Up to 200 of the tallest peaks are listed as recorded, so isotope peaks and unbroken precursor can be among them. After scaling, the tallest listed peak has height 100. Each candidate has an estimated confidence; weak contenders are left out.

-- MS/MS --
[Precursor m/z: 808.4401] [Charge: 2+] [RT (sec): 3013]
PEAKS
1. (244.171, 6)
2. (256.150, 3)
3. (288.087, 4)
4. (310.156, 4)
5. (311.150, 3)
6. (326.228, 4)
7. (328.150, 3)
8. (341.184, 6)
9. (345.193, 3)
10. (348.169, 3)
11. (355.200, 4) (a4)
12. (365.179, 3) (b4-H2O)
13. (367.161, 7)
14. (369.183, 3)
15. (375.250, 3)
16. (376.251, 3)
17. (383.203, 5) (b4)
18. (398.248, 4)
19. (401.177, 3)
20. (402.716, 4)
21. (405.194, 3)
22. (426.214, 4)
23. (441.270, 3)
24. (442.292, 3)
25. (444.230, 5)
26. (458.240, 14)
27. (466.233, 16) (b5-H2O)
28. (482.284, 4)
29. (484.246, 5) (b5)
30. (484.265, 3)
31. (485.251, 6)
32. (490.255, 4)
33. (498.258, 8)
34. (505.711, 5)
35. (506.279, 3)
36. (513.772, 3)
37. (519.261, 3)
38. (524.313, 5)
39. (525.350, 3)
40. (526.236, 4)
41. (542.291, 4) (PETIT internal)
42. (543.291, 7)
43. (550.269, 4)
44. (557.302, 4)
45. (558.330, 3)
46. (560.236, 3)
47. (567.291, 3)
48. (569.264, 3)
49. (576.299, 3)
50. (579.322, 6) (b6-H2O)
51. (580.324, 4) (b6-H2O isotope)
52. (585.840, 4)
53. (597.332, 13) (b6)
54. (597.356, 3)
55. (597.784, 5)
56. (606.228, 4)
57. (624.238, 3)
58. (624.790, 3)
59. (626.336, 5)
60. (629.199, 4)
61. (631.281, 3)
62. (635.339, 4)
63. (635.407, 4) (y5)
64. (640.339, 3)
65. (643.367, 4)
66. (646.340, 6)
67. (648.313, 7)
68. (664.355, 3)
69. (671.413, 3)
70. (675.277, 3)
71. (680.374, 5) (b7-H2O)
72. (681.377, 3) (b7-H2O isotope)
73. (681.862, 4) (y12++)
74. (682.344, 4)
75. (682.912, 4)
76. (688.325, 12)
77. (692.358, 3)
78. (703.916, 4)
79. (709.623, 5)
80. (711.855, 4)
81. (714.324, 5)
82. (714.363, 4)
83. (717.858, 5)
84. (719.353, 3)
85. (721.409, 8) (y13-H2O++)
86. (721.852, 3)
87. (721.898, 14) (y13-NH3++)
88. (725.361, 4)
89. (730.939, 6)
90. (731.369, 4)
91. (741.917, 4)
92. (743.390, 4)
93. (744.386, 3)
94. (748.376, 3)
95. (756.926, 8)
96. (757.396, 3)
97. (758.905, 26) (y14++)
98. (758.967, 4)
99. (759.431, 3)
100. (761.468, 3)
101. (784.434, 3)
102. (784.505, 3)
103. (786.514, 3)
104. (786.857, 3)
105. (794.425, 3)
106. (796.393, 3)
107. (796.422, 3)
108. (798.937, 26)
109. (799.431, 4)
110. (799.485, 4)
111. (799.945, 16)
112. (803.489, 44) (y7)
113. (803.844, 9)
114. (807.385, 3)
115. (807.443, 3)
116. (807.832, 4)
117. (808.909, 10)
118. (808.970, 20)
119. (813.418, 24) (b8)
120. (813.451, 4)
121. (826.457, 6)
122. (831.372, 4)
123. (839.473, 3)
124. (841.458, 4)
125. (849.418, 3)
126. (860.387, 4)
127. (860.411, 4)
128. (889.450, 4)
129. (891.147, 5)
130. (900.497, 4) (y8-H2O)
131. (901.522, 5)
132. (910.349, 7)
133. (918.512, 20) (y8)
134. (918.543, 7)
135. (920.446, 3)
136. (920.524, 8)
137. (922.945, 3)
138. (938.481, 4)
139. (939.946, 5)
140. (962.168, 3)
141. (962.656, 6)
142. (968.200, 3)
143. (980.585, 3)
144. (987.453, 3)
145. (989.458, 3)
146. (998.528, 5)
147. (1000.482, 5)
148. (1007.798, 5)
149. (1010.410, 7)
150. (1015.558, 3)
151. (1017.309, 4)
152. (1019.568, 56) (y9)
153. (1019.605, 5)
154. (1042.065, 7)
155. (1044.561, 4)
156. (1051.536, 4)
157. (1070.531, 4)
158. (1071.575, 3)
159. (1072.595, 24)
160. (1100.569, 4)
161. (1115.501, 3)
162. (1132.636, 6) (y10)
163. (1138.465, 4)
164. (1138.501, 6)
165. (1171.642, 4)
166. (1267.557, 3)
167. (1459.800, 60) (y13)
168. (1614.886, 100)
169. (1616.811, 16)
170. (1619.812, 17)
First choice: VGPETITDPAFLVTR
How sure: high
Modifications: none
Precursor error: +2.4 ppm
Intensity explained: 29%
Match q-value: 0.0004
Neutral mass: 1614.866 Da

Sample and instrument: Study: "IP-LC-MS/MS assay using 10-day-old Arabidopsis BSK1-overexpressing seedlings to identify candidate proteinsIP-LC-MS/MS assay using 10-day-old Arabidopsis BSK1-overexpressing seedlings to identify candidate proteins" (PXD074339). The origin of the sample is Arabidopsis thaliana. Recorded for this sample: material: seedlings; time: 10 days; extract: anti-GFP immunoprecipitation. Proteins were proteolysed with trypsin. Fragment spectra were generated by CID and measured on timsTOF Pro.